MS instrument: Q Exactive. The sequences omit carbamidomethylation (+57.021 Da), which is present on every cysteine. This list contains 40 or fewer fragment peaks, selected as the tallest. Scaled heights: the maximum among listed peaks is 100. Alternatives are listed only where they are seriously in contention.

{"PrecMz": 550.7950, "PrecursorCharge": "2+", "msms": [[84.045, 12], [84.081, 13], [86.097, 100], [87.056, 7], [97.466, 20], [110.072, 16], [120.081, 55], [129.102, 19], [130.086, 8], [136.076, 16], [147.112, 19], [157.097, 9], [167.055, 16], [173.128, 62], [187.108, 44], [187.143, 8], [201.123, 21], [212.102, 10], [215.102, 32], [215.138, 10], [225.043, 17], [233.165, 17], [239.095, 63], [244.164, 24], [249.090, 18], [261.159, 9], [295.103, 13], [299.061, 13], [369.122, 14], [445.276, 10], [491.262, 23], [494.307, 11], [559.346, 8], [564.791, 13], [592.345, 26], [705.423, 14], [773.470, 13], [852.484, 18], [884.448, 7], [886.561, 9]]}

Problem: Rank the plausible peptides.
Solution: M[Oxidation]TFLFANLK, probability 0.99

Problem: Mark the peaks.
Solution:
m/z 86.097: immonium L/I
m/z 120.081: immonium F
m/z 592.345: y5
m/z 129.102: y1-H2O
m/z 147.112: y1
m/z 249.090: b2
m/z 852.484: y7
m/z 705.423: y6
m/z 84.081: immonium K-NH3
m/z 445.276: y4
m/z 130.086: y1-NH3
m/z 87.056: immonium N

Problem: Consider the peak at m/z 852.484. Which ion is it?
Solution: At m/z 852.484 the ion is y7, which denotes the last 7 residues (FLFANLK), charge 1+.

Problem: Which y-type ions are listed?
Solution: y1, y4, y5, y6 and y7.